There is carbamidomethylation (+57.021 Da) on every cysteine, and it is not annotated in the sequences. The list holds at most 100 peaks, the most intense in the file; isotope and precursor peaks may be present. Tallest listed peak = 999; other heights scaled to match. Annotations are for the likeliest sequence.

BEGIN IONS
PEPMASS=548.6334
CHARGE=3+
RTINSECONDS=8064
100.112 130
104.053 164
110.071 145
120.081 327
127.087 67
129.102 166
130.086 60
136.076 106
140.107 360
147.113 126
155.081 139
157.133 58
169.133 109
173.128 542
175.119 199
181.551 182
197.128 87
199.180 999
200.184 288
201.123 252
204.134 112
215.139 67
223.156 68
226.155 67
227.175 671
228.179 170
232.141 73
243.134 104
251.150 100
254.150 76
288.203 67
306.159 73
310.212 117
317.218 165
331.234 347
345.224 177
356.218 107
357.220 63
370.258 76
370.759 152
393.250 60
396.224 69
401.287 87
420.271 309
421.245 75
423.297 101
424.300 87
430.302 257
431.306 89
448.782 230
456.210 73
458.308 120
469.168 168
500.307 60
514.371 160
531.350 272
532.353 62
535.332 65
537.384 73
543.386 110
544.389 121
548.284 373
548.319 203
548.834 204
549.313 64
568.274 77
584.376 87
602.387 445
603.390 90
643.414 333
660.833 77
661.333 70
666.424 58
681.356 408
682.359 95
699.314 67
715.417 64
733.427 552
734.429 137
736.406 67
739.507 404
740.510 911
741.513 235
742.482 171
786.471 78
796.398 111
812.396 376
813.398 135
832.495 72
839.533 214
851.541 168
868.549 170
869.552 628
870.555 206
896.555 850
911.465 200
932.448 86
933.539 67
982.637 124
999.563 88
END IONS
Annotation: 147.113 (y1+ +K) | 331.234 (y2+ +K(+56.03)) | 430.302 (y3+ +V) | 531.350 (y4+ +T) | 602.387 (y5+ +A) | 733.427 (y6+ +M) | 832.495 (y7+ +V) | 681.356 (b8+) | 812.396 (b9+ +M) | 911.465 (b10+ +V) | 129.102 (y1-H2O+) | 130.086 (y1-NH3+) | 584.376 (y5-H2O+) | 715.417 (y6-H2O+) | 396.224 (int PAAGV) | 104.053 (imm(M)) | 431.306 (y3+ 13C) | 532.353 (y4+ 13C) | 603.390 (y5+ 13C) | 682.359 (b8+ 13C) | 734.429 (y6+ 13C) | 813.398 (b9+ 13C)
Interpretation: LPAAGVGDMVMATVK(+56.03)K
Estimated confidence: 90%
Molecular formula: C72H126N18O21S2
Calculated mass: 1642.8786 Da
Share of listed intensity explained: 23%
Stretches of unproven order: L1-D8

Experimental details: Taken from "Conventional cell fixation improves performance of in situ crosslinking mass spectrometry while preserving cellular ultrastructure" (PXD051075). The study covers Escherichia coli and Homo sapiens. Conditions of this sample: strain: A549; material: cells; treatment: 4% formaldehyde fixation; dose: 1 mM labeling reagent; time: 30 min labeling; medium: Ham's F-12K with 10% FBS. The sample was digested using trypsin. The mass spectrometer used was Orbitrap Eclipse, with HCD as the fragmentation method.